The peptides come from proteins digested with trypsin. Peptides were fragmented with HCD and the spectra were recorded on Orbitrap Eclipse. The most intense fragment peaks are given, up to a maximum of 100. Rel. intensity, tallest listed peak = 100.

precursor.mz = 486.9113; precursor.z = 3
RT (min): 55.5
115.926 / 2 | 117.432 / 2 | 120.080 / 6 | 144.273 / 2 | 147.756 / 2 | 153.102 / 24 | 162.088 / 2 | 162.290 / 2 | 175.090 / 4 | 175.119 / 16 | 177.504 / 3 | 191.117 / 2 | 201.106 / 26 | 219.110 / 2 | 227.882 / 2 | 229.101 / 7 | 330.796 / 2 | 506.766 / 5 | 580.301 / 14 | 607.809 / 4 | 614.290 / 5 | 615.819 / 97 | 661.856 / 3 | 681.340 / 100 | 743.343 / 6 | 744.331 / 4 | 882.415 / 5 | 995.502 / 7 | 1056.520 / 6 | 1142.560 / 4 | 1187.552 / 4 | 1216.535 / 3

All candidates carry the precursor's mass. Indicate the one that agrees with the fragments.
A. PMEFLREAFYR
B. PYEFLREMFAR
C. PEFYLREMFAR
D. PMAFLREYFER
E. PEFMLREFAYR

The answer is D.

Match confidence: near certain, 99%
Interpreted peaks: immonium F 120.080, y1 175.119, a2 201.106, b2 229.101, y7++ 506.766, y8++ 580.301, y4 614.290, y9++ 615.819, y10++ 681.340, y5 743.343, y6-NH3 882.415, y7-NH3 995.502, y8-NH3 1142.560